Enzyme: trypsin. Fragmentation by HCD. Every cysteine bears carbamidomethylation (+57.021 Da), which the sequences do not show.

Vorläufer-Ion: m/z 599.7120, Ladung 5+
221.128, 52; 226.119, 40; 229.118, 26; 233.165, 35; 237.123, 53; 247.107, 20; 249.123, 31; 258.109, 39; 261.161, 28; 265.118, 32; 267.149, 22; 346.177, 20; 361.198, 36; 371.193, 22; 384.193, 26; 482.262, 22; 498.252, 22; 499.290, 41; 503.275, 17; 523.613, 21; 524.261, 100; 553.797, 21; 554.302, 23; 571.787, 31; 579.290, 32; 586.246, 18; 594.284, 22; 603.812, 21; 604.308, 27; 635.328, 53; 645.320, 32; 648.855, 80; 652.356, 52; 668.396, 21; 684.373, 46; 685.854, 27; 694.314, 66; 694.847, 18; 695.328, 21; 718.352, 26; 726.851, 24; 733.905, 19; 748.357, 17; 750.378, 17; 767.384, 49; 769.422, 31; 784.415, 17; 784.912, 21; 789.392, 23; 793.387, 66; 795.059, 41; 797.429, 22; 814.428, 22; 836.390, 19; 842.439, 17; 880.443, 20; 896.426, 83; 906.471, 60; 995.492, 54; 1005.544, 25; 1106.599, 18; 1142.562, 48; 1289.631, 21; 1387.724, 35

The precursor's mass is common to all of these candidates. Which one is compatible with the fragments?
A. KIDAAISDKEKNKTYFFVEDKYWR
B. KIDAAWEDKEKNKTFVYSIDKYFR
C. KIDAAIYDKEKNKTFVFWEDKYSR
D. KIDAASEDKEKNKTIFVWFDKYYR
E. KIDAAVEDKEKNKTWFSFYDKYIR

Result: A, KIDAAISDKEKNKTYFFVEDKYWR. Matched ions (b and y): 16 for A, 2 for B, 2 for C, 2 for D and 3 for E.

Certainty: 99%
Peak labels: {"int. ID": 229.118, "int. TY-CO": 237.123, "int. TY-H2O": 247.107, "int. DAA": 258.109, "int. TY": 265.118, "y2": 361.198, "int. IDAA": 371.193, "y5^2": 384.193, "b5-NH3": 482.262, "y7^2": 498.252, "b5": 499.290, "y3": 524.261, "y8^2": 571.787, "y4-NH3": 635.328, "y9^2": 645.320, "y4": 652.356, "y10^2": 726.851, "y5": 767.384, "y18^3": 795.059, "b8": 814.428, "y6": 896.426, "y7": 995.492, "y8": 1142.562, "y9": 1289.631}